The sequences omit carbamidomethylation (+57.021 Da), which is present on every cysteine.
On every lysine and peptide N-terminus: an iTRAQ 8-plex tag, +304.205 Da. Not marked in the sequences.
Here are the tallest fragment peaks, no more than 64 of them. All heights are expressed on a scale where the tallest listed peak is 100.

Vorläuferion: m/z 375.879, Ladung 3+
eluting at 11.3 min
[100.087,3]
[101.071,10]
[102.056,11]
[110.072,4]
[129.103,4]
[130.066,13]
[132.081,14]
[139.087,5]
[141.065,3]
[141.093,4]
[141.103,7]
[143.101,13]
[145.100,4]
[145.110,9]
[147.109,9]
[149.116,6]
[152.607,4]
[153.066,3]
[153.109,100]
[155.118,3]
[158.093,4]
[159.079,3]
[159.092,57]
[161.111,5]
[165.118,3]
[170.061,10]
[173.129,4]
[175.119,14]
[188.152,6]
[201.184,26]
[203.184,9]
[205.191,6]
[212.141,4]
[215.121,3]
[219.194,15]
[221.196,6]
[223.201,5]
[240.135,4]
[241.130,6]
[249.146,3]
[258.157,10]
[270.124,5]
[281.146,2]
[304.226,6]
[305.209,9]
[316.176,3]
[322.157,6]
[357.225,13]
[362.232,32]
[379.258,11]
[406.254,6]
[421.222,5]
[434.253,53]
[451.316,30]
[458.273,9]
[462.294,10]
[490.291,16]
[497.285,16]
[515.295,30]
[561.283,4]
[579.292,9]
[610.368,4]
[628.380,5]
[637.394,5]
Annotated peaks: immonium E 102.056, y2-NH3(2+) 153.066, y1-NH3 158.093, y1 175.119, y2-CH4SO 258.157, y5-H2O(2+) 281.146, y2 322.157, y3-CH4SO 357.225, a1 406.254, y3 421.222, b1 434.253, y4-CH4SO 458.273, y5-CH4SO 515.295, y5-H2O 561.283, y5 579.292, y6-CH4SO 628.380
Likeliest peptide: ELGTVM[+15.9949]R
ID confidence: high
Theoretical neutral mass: 1124.6166 Da; Explained intensity: 25%; Backbone bonds with an ion: 5 of 6; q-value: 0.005; Source protein: Calmodulin (calm, Q6IT78); Protein's organism: Ctenopharyngodon idella

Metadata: For digestion, trypsin was used. Instrument for these spectra: Q Exactive.